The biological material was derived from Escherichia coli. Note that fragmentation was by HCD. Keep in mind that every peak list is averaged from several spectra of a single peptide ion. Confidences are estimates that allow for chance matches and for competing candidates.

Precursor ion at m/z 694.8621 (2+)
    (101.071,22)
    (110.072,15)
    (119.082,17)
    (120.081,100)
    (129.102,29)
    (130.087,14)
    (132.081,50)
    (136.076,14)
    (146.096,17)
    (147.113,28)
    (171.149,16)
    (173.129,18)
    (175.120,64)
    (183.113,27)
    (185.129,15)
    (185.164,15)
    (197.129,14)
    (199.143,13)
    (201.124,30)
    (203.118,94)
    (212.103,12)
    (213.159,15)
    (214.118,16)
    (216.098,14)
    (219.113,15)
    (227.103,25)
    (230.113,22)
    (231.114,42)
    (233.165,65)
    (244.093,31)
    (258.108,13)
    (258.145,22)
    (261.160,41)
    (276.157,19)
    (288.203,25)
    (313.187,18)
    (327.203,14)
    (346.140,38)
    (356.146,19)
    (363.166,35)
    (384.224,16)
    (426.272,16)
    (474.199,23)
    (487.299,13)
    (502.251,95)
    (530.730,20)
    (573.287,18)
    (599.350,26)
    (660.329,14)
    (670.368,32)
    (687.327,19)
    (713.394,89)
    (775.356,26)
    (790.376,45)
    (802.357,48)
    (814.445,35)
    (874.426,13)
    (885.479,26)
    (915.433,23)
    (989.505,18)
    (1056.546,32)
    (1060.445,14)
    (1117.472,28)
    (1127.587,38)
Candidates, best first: {"LF[+0.9840]AGNATPELAQR": "confident"}
Mods: deamidation on F2; Bonds covered: 7 of 12; Source protein: Ribose-phosphate pyrophosphokinase (prs, P0A717)
Fragment matches:
101.071,imm(Q)
120.081,imm(F)
175.120,y1
313.187,int LAQ
487.299,y4
713.394,y6
814.445,y7
885.479,y8
1056.546,y10
1127.587,y11